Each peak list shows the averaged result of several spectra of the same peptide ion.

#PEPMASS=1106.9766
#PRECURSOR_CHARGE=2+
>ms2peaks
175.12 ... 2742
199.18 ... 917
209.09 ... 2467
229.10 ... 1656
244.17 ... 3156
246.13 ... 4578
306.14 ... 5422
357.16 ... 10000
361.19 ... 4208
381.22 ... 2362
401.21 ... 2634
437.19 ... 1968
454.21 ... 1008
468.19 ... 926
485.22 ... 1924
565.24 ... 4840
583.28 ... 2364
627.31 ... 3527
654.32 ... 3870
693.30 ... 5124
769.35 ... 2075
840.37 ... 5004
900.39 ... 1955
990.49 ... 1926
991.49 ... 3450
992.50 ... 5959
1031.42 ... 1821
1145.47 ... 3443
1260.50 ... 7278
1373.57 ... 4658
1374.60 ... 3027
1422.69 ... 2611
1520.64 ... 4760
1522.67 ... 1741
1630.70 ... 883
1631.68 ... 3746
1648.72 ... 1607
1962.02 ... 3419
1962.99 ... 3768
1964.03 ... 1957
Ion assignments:
244.17  y2 +PK
381.22  y3 +H
583.28  y5 +SD
654.32  y6 +A
769.35  y7 +D
900.39  y8 +M
1031.42  y9 +M
1145.47  y10 +N
1260.50  y11 +D
1373.57  y12 +I
1520.64  y13 +F
1648.72  y14 +Q
209.09  b2 +Q(pyro)P
306.14  b3 +P
437.19  b4 +M
565.24  b5 +Q
693.30  b6 +Q
840.37  b7 +F
1631.68  y14-NH3
229.10  internal PM
357.16  internal PMQ
454.21  internal PPMQ
485.22  internal PMQQ
Proposed peptide: Q(pyro)PPMQQFIDNMMDASDHPK (high, 99%)
Mods: cyclisation to pyroglutamate on Q1
Chemical formula: C94H141N25O31S3
Intensity explained: 63%
Bond coverage: 15 of 18
Protein's organism: Escherichia coli
Residues the ladder does not order: Q1-P2, S15-D16, P18-K19

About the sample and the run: Sampled organism(s): Escherichia coli. Frag. method: HCD.